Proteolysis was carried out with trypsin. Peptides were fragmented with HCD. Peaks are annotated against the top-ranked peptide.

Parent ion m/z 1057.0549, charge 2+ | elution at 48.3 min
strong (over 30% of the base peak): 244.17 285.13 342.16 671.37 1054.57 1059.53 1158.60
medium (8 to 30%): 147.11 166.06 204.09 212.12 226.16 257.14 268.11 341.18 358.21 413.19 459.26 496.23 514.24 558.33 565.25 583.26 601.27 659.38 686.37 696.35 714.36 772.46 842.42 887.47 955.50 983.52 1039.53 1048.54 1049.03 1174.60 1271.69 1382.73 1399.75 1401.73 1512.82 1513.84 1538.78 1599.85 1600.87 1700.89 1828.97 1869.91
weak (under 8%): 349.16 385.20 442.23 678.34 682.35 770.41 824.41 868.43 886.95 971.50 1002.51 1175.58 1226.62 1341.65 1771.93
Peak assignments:
y1 147.11
y2 244.17
y3 358.21
y4 459.26
y5 558.33
y6 659.38
y7 772.46
y8 887.47
y9 1002.51
y10 1059.53
y11 1158.60
y12 1271.69
y13 1399.75
y14 1512.82
y15 1599.85
y16 1700.89
y17 1771.93
y18 1828.97
y19^2 983.52
b2 285.13
b3 342.16
b4 413.19
b5 514.24
b6 601.27
b7 714.36
b8 842.42
b9 955.50
b10 1054.57
b12 1226.62
b13 1341.65
y2-18 226.16
y3-17 341.18
y4-17 442.23
y13-17 1382.73
b5-18 496.23
b6-18 583.26
b7-18 696.35
b8-18 824.41
a2 257.14
a4 385.20
a7 686.37
p-17^2 1048.54
y15+i 1600.87
Interpretation: FHGATSIQLVGDDLTVTNPK
Assignment confidence: firm, 99%
Also possible: n/a
Modified residues: none
Mass error: +4.8 ppm
Matched intensity: 79%
Measured neutral mass: 2112.095 Da
Order not shown by the fragments: none